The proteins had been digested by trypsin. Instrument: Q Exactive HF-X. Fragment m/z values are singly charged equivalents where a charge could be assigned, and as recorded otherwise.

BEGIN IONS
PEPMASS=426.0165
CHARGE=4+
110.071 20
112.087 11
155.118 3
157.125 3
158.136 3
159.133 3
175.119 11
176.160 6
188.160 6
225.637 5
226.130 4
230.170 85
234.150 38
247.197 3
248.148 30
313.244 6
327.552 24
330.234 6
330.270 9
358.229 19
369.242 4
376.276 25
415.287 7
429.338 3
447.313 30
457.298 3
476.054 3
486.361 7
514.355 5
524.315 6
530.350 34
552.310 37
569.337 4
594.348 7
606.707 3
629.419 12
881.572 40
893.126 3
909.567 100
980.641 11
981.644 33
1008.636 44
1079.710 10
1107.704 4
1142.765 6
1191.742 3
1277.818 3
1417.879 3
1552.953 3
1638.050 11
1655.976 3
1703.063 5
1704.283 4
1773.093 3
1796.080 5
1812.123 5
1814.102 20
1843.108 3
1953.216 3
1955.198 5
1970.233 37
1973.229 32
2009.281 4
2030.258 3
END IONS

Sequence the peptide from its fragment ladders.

The neutral mass of the precursor (m/z 426.0165, 4+) is 1700.037 Da.

Reading from the C-terminal end, the y series starts at water plus a proton (19.018):
y1 376.276: +357.258 = K(+229.16)
y2 447.313: +71.037 = A
y3 594.348: +147.035 = M(+15.99)
Intact peptide (MH+) less the final y ion: 1106.70 = residues left unassigned

b ions read from the N-terminal end; the starting point is a proton (1.007):
b1 358.229: +357.222 = Q with the terminal +229.16
b3 552.310: +194.081 = a gap that could be G + H
b4 909.567: +357.257 = K(+229.16)
b5 1008.636: +99.069 = V
b6 1107.704: +99.068 = V
From the final b ion to the whole peptide (MH+ minus water): 575.33 = residues left unassigned

Reading, N- to C-terminus: (tmt)-Q[194.081]K(tmt)VVM(ox)AK(tmt) (unresolved stretches are given as masses).

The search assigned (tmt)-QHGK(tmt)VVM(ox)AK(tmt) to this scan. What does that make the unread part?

194.081: HG, 194.080 by calculation
Total: 1700.038 Da calculated, 1700.037 Da from the precursor.

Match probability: 99%
Ion assignments:
y1 376.28
y2 447.31
y3 594.35
b1 358.23
b2++ 248.15
b3 552.31
b4 909.57
b5 1008.64
b6 1107.70
y3-CH4SO 530.35
y4-CH4SO 629.42
y7-CH4SO 1142.77
a1 330.23
a3 524.32
a4 881.57
a5 980.64
a6 1079.71
internal GK(tmt)V 514.36
imm. H 110.07
whole tag 230.17